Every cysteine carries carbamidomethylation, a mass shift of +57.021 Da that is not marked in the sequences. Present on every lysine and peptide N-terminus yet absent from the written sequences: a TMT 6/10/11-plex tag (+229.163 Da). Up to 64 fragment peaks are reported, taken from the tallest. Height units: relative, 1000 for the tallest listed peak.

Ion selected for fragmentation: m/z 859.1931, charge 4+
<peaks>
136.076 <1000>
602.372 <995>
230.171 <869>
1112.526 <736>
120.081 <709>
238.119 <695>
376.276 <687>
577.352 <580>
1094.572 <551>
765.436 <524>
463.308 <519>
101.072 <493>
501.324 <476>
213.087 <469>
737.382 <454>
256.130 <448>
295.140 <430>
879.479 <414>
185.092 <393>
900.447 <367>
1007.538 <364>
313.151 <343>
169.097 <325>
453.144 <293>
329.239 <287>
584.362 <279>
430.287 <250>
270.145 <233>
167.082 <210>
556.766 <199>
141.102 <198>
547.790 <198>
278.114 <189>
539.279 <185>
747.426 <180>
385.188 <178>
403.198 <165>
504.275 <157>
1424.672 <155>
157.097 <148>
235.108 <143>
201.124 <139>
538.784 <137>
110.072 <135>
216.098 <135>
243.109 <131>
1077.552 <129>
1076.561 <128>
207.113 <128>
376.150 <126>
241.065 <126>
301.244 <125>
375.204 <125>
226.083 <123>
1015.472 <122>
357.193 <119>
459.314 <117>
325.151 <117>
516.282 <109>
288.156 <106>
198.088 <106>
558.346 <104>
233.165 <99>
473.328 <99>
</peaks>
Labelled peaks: imm Q at 101.072; imm F at 120.081; imm Y at 136.076; int PA-CO at 141.102; int SP-CO at 157.097; int SP-H2O at 167.082; int PA at 169.097; int SP at 185.092; int QS-H2O at 198.088; int LS at 201.124; int SF-CO at 207.113; int PD at 213.087; int QS at 216.098; cleaved tag at 230.171; int SF at 235.108; int SPA-H2O at 238.119; int NQ at 243.109; int SPA at 256.130; int LSS-H2O at 270.145; int YN at 278.114; int LSS at 288.156; int QSP-H2O at 295.140; a1 at 301.244; int QSP at 313.151; b1 at 329.239; int PDY at 376.150; y1 at 376.276; int PASF at 403.198; b2 at 430.287; y2 at 463.308; a3 at 473.328; b3 at 501.324; int PASFL at 516.282; y7 2+ at 556.766; y3 at 577.352; b4-H2O at 584.362; b4 at 602.372; y4 at 737.382; b5-H2O at 747.426; b5 at 765.436; b6 at 879.479; y5 at 900.447; b7 at 1007.538; y6 at 1015.472; b8-H2O at 1076.561; b8-NH3 at 1077.552; b8 at 1094.572; y7 at 1112.526; y10 at 1424.672
Peptide candidates:
#1 VTATYNQSPASFLSSILPSQPDYCNSK, 99%
Calculated mass: 3432.7277 Da
Error: +4.5 ppm
Explained intensity: 89%
Bond coverage: 16 of 26
Source protein: Myotilin (Myot, Q9JIF9)
Protein positions: 84-110
Taxon: Mus musculus
Precursor neutral mass: 3432.743 Da

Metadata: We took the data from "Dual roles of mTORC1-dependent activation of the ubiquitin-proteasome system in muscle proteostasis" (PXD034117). The material is from Mus musculus. Sample conditions: material: skeletal muscle. Protease for the digest: trypsin. Measurements were performed with Q Exactive HF as the instrument.